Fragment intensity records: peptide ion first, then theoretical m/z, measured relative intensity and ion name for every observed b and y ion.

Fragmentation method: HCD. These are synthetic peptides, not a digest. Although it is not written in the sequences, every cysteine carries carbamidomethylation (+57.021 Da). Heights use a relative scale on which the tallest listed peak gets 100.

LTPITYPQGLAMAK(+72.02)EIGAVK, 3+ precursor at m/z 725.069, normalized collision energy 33
147.11;39 y1
215.14;44 b2
244.17;2 y5^2
246.18;20 y2
312.19;35 b3
317.22;18 y3
374.24;60 y4
408.74;14 y7^2
425.28;4 b4
444.26;17 y8^2
487.32;43 y5
509.78;13 y9^2
526.32;4 b5
616.37;58 y6
689.39;10 b6
742.91;28 y14^2
816.48;79 y7
824.44;4 y15^2
887.52;100 y8
971.52;14 b9
980.03;2 y18^2
1018.56;84 y9
1084.60;2 b10
1089.60;72 y10
1155.64;6 b11
1202.68;6 y11
1259.70;28 y12
1286.68;2 b12
1357.72;2 b13
1387.76;5 y13
1484.81;27 y14
1647.88;2 y15
1748.93;2 y16

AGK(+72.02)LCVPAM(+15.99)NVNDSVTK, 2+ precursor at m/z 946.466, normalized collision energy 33
129.07;1 b2
147.11;3 y1
248.16;6 y2
329.18;100 b3
347.23;3 y3
434.26;6 y4
442.27;16 b4
508.75;2 b9^2
549.29;4 y5
596.29;6 y11^2
645.82;1 y12^2
663.33;15 y6
762.40;5 y7
876.44;9 y8
1016.49;5 b9
1023.48;4 y9
1094.51;3 y10
1191.57;85 y11
1290.64;10 y12

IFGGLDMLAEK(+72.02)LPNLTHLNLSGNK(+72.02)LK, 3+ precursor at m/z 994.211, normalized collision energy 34
147.11;9 y1
260.20;9 y2
261.16;16 b2
318.18;5 b3
375.20;18 b4
460.31;5 y3
488.29;3 b5
574.36;2 y4
598.34;4 y10^2
603.31;8 b6
631.38;9 y5
705.41;4 y12^2
718.41;20 y6
734.35;10 b7
762.43;2 y13^2
810.96;73 y14^2
831.49;11 y7
847.44;3 b8
867.50;17 y15^2
945.54;32 y8
967.56;13 y16^2
1032.08;18 y17^2
1058.62;24 y9
1067.60;24 y18^2
1124.14;15 y19^2
1189.66;5 y20^2
1195.68;33 y10
1247.17;6 y21^2
1296.73;29 y11
1303.71;3 y22^2
1360.72;5 b12
1360.74;5 y24^2
1361.22;8 b24^2
1409.81;8 y12
1523.85;6 y13
1620.91;100 y14
1733.99;14 y15
1934.11;4 y16

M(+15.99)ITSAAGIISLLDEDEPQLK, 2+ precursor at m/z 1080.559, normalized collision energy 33
147.11;16 y1
260.20;10 y2
261.13;54 b2
362.17;39 b3
485.31;100 y4
591.28;11 b6
614.35;38 y5
648.30;17 b7
729.38;13 y6
761.39;14 b8
858.42;22 y7
973.45;33 y8
1086.53;27 y9
1199.62;19 y10
1286.65;39 y11
1399.73;52 y12
1569.84;43 y14
1640.87;25 y15
1798.94;8 y17

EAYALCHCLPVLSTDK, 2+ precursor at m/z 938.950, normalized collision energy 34
147.11;46 y1
201.09;38 b2
262.14;42 y2
363.19;37 y3
364.15;52 b3
435.19;27 b4
450.22;76 y4
548.27;6 b5
563.30;49 y5
585.30;12 y10^2
662.37;10 y6
721.86;14 y12^2
757.38;6 y13^2
759.42;100 y7
838.91;10 y14^2
845.36;10 b7
872.51;29 y8
1005.39;34 b8
1032.54;33 y9
1118.48;50 b9
1169.60;40 y10
1215.53;7 b10
1314.60;17 b11
1329.63;33 y11
1442.71;11 y12
1514.71;7 b13

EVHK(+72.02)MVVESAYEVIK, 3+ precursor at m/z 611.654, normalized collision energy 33
147.11;18 y1
229.12;21 b2
260.20;23 y2
283.65;3 b4^2
326.19;2 y5^2
349.17;8 b5^2
359.27;25 y3
361.71;3 y6^2
366.18;17 b3
398.70;7 b6^2
405.22;1 y7^2
448.24;2 b7^2
488.31;26 y4
566.29;61 b4
651.37;48 y5
697.33;90 b5
722.41;30 y6
796.40;100 b6
809.44;84 y7
895.47;20 b7
938.48;75 y8
1024.51;6 b8
1037.55;21 y9
1111.55;1 b9
1136.62;2 y10
1182.58;1 b10

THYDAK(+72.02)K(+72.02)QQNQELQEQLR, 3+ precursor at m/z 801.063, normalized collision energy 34
175.12;40 y1
239.11;64 b2
288.20;16 y2
402.18;30 b3
416.26;36 y3
458.25;4 y7^2
494.74;16 b7^2
517.20;27 b4
545.30;52 y4
558.77;4 b8^2
588.24;39 b5
673.36;73 y5
743.85;5 b11^2
786.45;93 y6
788.36;100 b6
915.49;76 y7
988.47;63 b7
1043.55;53 y8
1116.53;21 b8
1157.59;61 y9
1244.59;12 b9
1285.65;25 y10
1358.63;7 b10
1413.71;10 y11

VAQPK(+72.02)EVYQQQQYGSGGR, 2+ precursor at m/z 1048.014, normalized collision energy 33
171.11;15 b2
175.12;7 y1
232.14;4 y2
289.16;11 y3
299.17;15 b3
376.19;12 y4
433.22;37 y5
596.28;34 y6
596.34;4 b5
724.34;24 y7
725.38;7 b6
824.45;4 b7
852.40;31 y8
898.93;40 y15^2
980.45;43 y9
1108.51;50 y10
1271.58;100 y11
1370.64;55 y12
1499.69;52 y13
1699.80;13 y14
1796.86;63 y15

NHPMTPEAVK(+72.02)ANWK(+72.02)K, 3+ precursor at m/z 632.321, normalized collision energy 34
147.11;71 y1
252.11;51 b2
347.23;34 y2
459.76;12 y6^2
533.31;23 y3
581.25;46 b5
647.35;39 y4
718.39;100 y5
807.35;39 b7
878.38;41 b8
918.50;68 y6
977.45;40 b9
1017.57;12 y7